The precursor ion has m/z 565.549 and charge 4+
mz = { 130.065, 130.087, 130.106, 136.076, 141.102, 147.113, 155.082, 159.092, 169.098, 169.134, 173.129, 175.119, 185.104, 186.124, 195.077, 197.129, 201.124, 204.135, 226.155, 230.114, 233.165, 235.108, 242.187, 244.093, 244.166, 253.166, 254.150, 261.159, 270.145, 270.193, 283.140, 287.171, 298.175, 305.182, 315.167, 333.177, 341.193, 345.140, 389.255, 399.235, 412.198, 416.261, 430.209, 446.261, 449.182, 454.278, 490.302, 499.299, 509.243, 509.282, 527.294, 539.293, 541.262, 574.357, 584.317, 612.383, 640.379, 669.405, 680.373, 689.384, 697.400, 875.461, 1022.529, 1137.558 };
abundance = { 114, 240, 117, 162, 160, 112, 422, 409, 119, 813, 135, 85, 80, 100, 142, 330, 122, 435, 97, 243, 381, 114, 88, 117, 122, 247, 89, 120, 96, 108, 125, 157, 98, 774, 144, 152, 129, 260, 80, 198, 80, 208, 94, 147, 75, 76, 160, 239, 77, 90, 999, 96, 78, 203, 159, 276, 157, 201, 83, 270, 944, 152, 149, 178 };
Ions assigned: 204.14 y1; 333.18 y2; 446.26 y3; 574.36 y4; 689.38 y5; 875.46 y6; 1022.53 y7; 1137.56 y8; 270.19 b2; 399.24 b3; 527.29 b4; 640.38 b5; 697.40 b6; 186.12 y1-H2O; 315.17 y2-H2O; 253.17 b2-NH3; 509.28 b4-H2O; 680.37 b6-NH3; 499.30 a4; 612.38 a5; 669.41 a6; 254.15 int GPV; 298.18 int PVT; 345.14 int TQD; 430.21 int WDK; 449.18 int DFW; 541.26 int PVTQD; 159.09 imm(W)
Assignment: LREQLGPVTQDFWDKLEK(cam)
Confidence: weak
Also possible: LREQLGPVTQDFWDKLE(cam)K, very weak
The site of the modification is ambiguous.

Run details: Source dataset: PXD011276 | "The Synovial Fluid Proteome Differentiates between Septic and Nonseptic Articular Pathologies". Organism of origin: Equus caballus. Conditions of this sample: material: synovial fluid; health: osteoarthritis; extract: ProteoMiner low-abundance protein enrichment, on-bead tryptic digest. Digestion protease: trypsin. Spectra were acquired on Q Exactive.